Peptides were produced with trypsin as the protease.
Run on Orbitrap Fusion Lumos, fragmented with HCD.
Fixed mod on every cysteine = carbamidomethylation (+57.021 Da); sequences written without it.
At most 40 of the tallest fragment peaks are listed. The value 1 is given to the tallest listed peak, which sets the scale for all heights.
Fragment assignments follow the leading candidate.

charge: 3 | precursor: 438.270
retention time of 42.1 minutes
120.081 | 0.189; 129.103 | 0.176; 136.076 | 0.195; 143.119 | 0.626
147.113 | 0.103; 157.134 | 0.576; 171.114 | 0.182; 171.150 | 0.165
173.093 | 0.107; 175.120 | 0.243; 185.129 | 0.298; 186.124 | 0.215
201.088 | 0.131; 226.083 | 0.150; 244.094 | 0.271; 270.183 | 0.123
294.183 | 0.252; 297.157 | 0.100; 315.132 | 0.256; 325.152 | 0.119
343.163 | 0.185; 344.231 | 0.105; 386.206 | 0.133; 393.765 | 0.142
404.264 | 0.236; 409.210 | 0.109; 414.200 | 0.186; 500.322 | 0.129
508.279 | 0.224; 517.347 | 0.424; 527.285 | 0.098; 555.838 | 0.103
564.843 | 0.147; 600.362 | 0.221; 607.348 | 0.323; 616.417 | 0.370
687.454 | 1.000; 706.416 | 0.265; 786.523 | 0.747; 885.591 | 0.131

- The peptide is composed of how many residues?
  A total of 12 residues.

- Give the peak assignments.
  y(1) +R at 175.12 | y(3) +TK at 404.26 | y(4) +L at 517.35 | y(5) +V at 616.42 | y(6) +A at 687.45 | y(6) 2+ at 344.23 | y(7) +V at 786.52 | y(7) 2+ at 393.77 | y(8) +V at 885.59 | y(9) 2+ +N at 500.32 | y(10) 2+ +E at 564.84 | y(11) 2+ +A at 600.36 | b(2) +LA at 185.13 | b(5) +ENV at 527.29 | y(10)-H2O 2+ at 555.84 | a(2) at 157.13 | internal VA-CO at 143.12 | internal VA at 171.11 | internal AE-CO at 173.09 | internal AE at 201.09 | internal EN-H2O at 226.08 | internal EN at 244.09 | internal VVA at 270.18 | internal AEN at 315.13 | internal ENV-H2O at 325.15 | internal ENV at 343.16 | internal AENV at 414.20

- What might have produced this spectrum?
  LAENVVAVLTKR - secure

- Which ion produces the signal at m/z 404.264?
  The annotation at m/z 404.264 is y(3), which stands for the last 3 residues (TKR), charge 1+.

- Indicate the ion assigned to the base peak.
  Assignment for m/z 687.454: y(6), i.e. the last 6 residues (AVLTKR), charge 1+.